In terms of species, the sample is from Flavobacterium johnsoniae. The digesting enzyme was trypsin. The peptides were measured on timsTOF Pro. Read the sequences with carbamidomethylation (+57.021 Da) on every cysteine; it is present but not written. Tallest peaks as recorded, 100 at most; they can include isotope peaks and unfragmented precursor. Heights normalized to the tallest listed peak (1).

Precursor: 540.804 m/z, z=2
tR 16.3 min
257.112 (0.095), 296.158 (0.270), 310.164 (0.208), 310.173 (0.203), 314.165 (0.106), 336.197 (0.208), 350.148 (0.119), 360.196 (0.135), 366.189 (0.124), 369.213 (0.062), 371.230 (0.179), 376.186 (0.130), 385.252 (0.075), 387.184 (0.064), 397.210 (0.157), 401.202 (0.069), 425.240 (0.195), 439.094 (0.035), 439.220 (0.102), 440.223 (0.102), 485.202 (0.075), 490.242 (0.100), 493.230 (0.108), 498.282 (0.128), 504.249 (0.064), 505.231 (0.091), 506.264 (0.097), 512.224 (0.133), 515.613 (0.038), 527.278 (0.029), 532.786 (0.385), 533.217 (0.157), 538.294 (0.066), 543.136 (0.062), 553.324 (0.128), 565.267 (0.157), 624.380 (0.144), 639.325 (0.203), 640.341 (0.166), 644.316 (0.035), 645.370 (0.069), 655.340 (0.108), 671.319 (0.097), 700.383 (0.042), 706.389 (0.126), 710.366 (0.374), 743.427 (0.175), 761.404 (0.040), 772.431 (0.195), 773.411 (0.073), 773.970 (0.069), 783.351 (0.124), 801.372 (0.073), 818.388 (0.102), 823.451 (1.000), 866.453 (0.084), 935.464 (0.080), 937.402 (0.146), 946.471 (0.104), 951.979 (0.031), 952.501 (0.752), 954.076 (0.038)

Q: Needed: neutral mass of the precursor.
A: Subtract 1.00728 from the m/z and multiply the result by 2: 1079.593 Da.

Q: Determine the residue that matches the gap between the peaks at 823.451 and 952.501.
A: Spacing 129.050 -> glutamate (E), residue mass 129.043.

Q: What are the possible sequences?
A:
* KEIATVEYK	high, 99%

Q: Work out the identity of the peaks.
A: 310.173 (y2), 371.230 (b3), 401.202 (ATVE internal), 425.240 (b4-NH3), 439.220 (y3), 493.230 (TVEY internal), 538.294 (y4), 624.380 (b6-H2O), 639.325 (y5), 710.366 (y6), 823.451 (y7), 935.464 (y8-NH3), 952.501 (y8)

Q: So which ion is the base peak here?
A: The peak at m/z 823.451 comes from y7, that is, the last 7 residues (IATVEYK), charge 1+.

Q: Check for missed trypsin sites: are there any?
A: 1 (after K1).

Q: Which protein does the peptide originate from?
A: Cobalt-zinc-cadmium resistance protein CzcA (SAMN05444388_10749, A0A1M5QJB6), residues 795 to 803; the same sequence is also encoded elsewhere (other genes: 1).